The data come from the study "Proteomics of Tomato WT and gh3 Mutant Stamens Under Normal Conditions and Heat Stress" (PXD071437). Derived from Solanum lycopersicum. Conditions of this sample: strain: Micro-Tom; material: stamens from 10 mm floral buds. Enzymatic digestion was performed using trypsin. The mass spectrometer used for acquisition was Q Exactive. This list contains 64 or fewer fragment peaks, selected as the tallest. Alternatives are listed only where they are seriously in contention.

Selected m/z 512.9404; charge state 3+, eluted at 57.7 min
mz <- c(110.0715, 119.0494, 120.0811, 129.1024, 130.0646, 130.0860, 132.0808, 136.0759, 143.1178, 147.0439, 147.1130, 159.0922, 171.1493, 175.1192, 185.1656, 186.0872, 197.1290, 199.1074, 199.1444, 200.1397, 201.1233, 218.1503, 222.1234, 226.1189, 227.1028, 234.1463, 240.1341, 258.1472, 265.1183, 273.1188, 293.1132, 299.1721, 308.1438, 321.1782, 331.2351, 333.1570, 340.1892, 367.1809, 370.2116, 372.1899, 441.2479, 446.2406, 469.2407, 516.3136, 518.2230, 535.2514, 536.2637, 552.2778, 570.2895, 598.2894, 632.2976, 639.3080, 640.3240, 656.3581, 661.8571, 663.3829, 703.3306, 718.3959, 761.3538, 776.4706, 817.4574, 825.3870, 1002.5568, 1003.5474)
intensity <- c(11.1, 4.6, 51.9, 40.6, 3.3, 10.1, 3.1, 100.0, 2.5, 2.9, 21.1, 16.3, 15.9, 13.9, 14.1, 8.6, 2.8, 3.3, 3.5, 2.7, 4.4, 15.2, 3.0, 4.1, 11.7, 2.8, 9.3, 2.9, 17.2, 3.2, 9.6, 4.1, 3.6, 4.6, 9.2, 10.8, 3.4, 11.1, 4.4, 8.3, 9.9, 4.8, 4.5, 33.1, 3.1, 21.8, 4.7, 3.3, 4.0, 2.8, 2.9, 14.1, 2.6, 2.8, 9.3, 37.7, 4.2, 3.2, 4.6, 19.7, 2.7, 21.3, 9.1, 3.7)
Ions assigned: {"y1 +K": 147.1130, "y2 +A": 218.1503, "y3 +L": 331.2351, "y5 +GQ": 516.3136, "y6 +F": 663.3829, "y7 +L": 776.4706, "y9 +PE": 1002.5568, "b2 +YE": 293.1132, "b4 +KN": 535.2514, "b5 +P": 632.2976, "b6 +E": 761.3538, "y1-H2O": 129.1024, "y1-NH3": 130.0860, "y2-H2O": 200.1397, "y2-NH3": 201.1233, "b4-NH3": 518.2230, "b5-NH3++": 308.1438, "a2": 265.1183, "int GQ": 186.0872, "int PE-CO": 199.1074, "int PE": 227.1028, "int EK-H2O": 240.1341, "int EK": 258.1472, "int GQL": 299.1721, "int FGQ": 333.1570, "int PEL": 340.1892, "int GQLA": 370.2116, "int EKN": 372.1899, "int LFGQ": 446.2406, "int EKNP": 469.2407, "imm F": 120.0811, "imm Y": 136.0759}
Plausible peptides:
1) YEKNPELFGQLAK: 99%
PTMs: none
Formula: C71H109N17O21
Precursor mass error: +0.6 ppm
Share of listed intensity explained: 70%
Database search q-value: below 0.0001
Source protein: Carbonic anhydrase (ca1, Q5NE21)
Species: Solanum lycopersicum
Order not shown by the fragments: Y1-E2, K3-N4, G9-Q10